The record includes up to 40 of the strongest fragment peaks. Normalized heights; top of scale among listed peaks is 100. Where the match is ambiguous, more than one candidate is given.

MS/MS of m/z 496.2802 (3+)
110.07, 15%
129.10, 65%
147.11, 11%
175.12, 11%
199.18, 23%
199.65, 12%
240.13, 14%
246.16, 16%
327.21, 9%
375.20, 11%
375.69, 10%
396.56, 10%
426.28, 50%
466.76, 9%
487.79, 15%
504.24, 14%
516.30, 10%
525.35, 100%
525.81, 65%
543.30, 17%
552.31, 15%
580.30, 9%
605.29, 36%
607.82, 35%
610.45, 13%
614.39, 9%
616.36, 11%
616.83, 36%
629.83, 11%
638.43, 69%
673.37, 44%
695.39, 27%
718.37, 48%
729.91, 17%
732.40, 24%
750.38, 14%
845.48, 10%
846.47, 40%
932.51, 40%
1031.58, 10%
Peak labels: y1 +K at 147.11; y6 at 732.40; y7 +L at 845.48; y8 +S at 932.51; y8++ at 466.76; y9 +V at 1031.58; y9++ at 516.30; y11++ +SL at 616.36; y13++ +GT at 695.39; y1-H2O at 129.10
Suggested sequence: PGTSLVSLSDRNLK
Chance of being right: 99%
Other candidates: none
Formula: C63H111N19O22 | Monoisotopic mass: 1485.8151 Da | Bonds covered: 7 of 13 | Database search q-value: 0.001 | Species: Akkermansia muciniphila | Measured neutral mass: 1485.819 Da | Peptide ends: one end was not made by the enzyme

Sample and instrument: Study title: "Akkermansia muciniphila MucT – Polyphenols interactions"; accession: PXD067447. organism=Akkermansia muciniphila ATCC BAA-835. Sample details: strain: MucT (ATCC BAA-835); material: cells; medium: basal medium; treatment: vehicle control; time: 12 h. The digestion used trypsin. The peptide ions were fragmented by HCD; the mass spectrometer was Orbitrap Exploris 480.